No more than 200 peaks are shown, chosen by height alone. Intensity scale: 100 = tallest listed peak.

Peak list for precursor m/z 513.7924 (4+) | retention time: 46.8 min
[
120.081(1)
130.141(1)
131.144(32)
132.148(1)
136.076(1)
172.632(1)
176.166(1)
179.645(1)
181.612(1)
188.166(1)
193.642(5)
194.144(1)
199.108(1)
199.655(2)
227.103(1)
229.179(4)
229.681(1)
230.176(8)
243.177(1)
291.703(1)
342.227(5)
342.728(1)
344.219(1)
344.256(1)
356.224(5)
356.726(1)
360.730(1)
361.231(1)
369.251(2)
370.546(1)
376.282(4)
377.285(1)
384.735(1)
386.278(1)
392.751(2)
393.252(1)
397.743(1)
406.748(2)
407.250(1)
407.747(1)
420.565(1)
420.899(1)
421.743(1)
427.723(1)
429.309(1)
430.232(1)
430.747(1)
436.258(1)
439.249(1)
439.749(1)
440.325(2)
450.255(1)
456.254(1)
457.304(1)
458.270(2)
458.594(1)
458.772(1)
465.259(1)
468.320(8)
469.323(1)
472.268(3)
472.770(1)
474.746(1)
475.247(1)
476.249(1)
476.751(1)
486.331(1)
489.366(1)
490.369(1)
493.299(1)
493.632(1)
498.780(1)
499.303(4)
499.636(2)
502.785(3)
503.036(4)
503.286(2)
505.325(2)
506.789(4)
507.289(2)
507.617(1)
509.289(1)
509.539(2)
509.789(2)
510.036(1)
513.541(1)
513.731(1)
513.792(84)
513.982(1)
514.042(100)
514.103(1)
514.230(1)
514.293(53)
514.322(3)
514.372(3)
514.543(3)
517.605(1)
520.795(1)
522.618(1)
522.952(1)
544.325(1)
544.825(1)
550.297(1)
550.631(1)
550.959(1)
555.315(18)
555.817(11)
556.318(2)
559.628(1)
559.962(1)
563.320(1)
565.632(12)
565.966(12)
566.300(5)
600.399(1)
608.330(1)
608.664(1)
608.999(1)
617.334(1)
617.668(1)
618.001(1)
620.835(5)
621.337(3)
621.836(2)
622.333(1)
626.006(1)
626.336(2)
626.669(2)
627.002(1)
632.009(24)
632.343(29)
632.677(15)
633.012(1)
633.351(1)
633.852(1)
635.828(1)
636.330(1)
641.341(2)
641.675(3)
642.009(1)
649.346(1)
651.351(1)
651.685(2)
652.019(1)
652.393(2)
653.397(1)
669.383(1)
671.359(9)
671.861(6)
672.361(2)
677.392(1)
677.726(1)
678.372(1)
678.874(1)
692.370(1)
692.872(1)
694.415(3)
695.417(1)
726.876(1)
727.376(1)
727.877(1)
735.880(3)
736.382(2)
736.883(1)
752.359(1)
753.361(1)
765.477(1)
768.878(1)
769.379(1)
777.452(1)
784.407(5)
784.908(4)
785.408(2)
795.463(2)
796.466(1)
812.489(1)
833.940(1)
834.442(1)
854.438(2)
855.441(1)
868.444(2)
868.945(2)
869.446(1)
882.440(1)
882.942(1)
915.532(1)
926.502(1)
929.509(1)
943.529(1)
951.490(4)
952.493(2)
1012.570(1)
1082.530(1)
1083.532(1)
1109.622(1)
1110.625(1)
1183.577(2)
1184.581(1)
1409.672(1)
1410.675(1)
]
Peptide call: unknown

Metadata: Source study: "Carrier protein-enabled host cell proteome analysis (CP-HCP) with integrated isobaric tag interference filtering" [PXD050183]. In terms of species, the sample is from Escherichia coli. Sample conditions: strain: DH5-alpha; material: cell lysate digest; medium: LB broth. The peptides result from digestion with trypsin. Spectra were acquired by HCD fragmentation; the instrument was Orbitrap Fusion.